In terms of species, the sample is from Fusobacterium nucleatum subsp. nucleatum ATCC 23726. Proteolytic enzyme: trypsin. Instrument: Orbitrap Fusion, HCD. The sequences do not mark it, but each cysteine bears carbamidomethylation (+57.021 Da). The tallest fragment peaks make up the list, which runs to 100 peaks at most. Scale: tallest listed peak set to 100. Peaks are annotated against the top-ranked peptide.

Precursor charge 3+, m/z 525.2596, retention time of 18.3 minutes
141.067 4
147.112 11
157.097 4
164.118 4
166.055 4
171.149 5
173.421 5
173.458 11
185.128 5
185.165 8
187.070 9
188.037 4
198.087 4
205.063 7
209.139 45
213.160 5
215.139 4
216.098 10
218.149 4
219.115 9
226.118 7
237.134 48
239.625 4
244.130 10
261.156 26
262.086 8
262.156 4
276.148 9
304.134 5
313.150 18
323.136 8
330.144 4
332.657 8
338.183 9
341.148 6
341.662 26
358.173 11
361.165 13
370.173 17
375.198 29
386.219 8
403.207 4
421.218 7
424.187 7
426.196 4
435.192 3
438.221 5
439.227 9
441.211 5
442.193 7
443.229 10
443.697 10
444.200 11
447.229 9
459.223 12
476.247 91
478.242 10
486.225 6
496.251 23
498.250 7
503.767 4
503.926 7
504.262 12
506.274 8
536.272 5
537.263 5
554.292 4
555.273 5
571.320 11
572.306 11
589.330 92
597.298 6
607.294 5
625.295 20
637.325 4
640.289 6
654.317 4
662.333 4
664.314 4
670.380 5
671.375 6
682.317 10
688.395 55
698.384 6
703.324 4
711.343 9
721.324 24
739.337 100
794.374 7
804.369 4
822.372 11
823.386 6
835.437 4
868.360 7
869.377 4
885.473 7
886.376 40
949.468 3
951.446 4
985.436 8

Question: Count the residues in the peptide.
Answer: The peptide is 15 residues long.

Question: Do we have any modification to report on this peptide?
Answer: Yes, oxidation on M9.

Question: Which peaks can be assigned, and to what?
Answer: 739.337 [b8], 589.330 [y5], 476.247 [y4], 688.395 [y6], 237.134 [b2], 209.139 [a2], 886.376 [b9], 375.198 [y3], 261.156 [y2], 341.662 [b7++], 721.324 [b8-H2O], 496.251 [b5], 625.295 [b6], 313.150 [b6++], 370.173 [b8++], 361.165 [b8-H2O++], 504.262 [p-CH4SO+++ isotope], 459.223 [y4-NH3], 822.372 [b9-CH4SO], 147.112 [y1], 571.320 [y5-H2O], 444.200 [b9++ isotope], 572.306 [y5-NH3], 358.173 [y3-NH3], 443.697 [b9++], 244.130 [y2-NH3], 216.098 [int TN], 478.242 [b5-H2O], 682.317 [b7], 711.343 [a8], 338.183 [b3], 439.227 [b4], 187.070 [int GE], 262.086 [int GGM(ox)], 332.657 [b7-H2O++], 985.436 [b10], 185.165 [int VL-CO], 421.218 [b4-H2O], 868.360 [b9-H2O], 205.063 [int GM(ox)], 885.473 [y9-CH4SO], 503.926 [p-CH4SO+++], 597.298 [a6], 671.375 [y6-NH3], 213.160 [int VL], 304.134 [int GM(ox)V], 438.221 [y8-NH3++], 670.380 [y6-H2O], 835.437 [y7], 664.314 [b7-H2O], 239.625 [b5-H2O++], 654.317 [a7], 215.139 [int LT], 198.087 [int TN-H2O], 949.468 [y9]

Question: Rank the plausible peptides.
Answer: HVTTGEGGM(ox)VLTNNK
Confidence: near certain

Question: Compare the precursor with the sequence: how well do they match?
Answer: That is an error of +0.2 ppm, since the calculated m/z is 525.2595.

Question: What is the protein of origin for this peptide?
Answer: UDP-4-keto-6-deoxy-N-acetylglucosamine 4-aminotransferase (pseC, D5RFF7), residues 185 to 199.

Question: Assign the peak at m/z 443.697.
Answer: m/z 443.697 is labelled b9++, which refers to the first 9 residues (HVTTGEGGM), charge 2+.